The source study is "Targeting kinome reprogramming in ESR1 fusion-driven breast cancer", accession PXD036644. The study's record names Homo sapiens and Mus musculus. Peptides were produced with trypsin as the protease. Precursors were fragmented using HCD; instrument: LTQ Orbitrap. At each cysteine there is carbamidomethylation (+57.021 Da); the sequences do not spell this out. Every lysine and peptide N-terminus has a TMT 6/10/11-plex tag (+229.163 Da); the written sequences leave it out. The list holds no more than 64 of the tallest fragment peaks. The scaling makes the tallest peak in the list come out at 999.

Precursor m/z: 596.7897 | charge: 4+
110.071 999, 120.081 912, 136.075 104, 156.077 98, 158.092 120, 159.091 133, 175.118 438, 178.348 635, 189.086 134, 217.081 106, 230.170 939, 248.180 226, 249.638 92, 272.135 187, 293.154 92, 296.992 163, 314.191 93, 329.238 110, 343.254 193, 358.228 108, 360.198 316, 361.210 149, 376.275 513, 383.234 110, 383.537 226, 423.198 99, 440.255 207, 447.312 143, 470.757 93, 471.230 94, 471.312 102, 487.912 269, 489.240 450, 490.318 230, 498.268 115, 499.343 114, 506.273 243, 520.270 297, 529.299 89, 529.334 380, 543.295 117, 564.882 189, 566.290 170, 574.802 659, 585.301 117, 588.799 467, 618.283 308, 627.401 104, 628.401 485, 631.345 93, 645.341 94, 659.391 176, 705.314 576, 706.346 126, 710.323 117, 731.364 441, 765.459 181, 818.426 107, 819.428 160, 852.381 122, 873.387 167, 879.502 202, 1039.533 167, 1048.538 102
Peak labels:
y_1 +R: 175.118
y_3 +AN: 360.198
y_4 +E: 489.240
y_5 +E: 618.283
y_6 +S: 705.314
y_7 +F: 852.381
b_1 +I: 343.254
b_2 +W: 529.334
b_3 +V: 628.401
b_4 +H: 765.459
b_4(2+): 383.234
b_5 +N: 879.502
b_5(2+): 440.255
b_6 +C: 1039.533
b_6(2+): 520.270
b_7(2+) +H: 588.799
b_8(2+) +I: 645.341
b_10(2+) +GD: 731.364
b_10(3+): 487.912
y_1-NH3: 158.092
y_2-NH3: 272.135
y_4-H2O: 471.230
internal SE-CO: 189.086
internal SE: 217.081
internal HIGD: 423.198
immonium H: 110.071
immonium F: 120.081
immonium W: 159.091
intact tag: 230.170
Peptide: IWVHNCHIGDAFSEEANR - very strong
Molecular formula: C101[13C]4H155N30[15N]O31S | Calculated mass: 2383.1331 Da | Explained intensity: 61% | Stretches of unproven order: G9-D10, A16-N17